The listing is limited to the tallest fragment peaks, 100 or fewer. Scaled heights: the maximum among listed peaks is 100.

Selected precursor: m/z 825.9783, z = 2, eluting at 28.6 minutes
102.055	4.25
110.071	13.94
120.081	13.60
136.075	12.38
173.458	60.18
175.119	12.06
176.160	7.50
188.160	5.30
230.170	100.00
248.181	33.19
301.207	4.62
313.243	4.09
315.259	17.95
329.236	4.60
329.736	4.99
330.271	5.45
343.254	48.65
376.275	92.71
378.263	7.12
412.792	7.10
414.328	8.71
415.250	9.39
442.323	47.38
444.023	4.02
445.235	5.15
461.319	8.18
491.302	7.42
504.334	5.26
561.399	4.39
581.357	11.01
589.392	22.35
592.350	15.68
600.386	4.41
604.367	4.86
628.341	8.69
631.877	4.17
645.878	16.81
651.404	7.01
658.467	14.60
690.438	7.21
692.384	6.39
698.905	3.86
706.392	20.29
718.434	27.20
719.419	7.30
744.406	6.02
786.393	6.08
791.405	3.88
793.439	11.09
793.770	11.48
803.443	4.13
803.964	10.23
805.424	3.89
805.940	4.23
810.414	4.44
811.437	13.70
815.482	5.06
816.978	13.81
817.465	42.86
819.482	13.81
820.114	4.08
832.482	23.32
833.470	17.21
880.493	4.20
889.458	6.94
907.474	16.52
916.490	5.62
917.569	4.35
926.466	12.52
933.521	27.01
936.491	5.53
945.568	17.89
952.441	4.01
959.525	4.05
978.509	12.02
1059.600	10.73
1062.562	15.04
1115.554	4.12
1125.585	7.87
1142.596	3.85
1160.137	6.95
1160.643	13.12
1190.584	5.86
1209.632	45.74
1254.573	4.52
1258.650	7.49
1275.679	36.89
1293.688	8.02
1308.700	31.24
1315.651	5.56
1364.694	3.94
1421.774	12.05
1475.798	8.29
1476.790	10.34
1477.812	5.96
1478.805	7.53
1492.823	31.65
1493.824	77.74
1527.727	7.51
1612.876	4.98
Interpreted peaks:
376.275: y1
491.302: y2
592.350: y3
706.392: y4
819.482: y5
933.521: y6
1062.562: y7
1209.632: y8
1308.700: y9
343.254: b1
442.323: b2
589.392: b3
718.434: b4
832.482: b5
945.568: b6
1059.600: b7
1160.643: b8
1275.679: b9
916.490: y6-NH3
1258.650: b9-NH3
315.259: a1
414.328: a2
561.399: a3
690.438: a4
917.569: a6
816.978: prec-H2O^2
817.465: prec-NH3^2
102.055: E immonium
120.081: F immonium
230.170: cleaved tag
Leading candidate: [TMT6plex]-LVFENLNTDK[TMT6plex]
Reliability: 99%
Chemical formula: C69[13C]8H125N15[15N]2O22
Error: +1.6 ppm
Organism: Homo sapiens
Precursor neutral mass: 1649.942 Da
Stretches of unproven order: none

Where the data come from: Sample from Homo sapiens. Protease used: trypsin. Run on Orbitrap Fusion, fragmented with HCD.